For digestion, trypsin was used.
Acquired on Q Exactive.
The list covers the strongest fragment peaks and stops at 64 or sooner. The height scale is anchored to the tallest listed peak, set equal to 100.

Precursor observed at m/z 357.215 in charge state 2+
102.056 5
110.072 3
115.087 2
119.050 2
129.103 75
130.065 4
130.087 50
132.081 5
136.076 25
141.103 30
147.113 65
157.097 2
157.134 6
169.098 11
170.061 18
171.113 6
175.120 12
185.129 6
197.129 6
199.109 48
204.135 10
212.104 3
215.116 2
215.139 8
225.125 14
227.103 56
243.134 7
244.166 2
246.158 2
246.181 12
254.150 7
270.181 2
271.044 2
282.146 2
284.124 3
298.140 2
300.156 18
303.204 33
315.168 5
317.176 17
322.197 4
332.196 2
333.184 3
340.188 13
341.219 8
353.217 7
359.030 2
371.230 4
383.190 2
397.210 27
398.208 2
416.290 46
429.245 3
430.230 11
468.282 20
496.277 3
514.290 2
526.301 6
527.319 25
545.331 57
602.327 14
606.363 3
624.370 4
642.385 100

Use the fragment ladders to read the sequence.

The neutral mass calculated from the precursor m/z 357.215 and charge 2+ is 712.415 Da.

y ions read from the C-terminal end; the starting point is water plus a proton (19.018):
y1 147.113: +128.095 = K
y2 246.181: +99.068 = V
y3 303.204: +57.023 = G
y4 416.290: +113.086 = L/I
y5 545.331: +129.041 = E
y6 642.385: +97.054 = P
From the end of the y ladder to the whole peptide (MH+): 71.04 = A

Start at 1.007 (a proton) and follow the b series from the N-terminus:
b2 169.098: +168.091 = tentatively A + P, order unknown
b3 298.140: +129.042 = E

Sequence matched: APELGVK (theoretical mass 712.412 Da). The ladders do not distinguish L from I.

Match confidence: confident
What each peak is: Imm-E 102.056, y1-18 129.103, y1-17 130.087, a2 141.103, y1 147.113, int. GV 157.097, b2 169.098, int. LG 171.113, int. PE-28 199.109, int. EL-28 215.139, int. EL-18 225.125, int. PE 227.103, int. EL 243.134, y2 246.181, int. LGV 270.181, int. ELG-18 282.146, b3 298.140, int. ELG 300.156, y3 303.204, int. PEL 340.188, int. PELG 397.210, y4 416.290, int. PELGV 496.277, y5-18 527.319, y5 545.331, y6-18 624.370, y6 642.385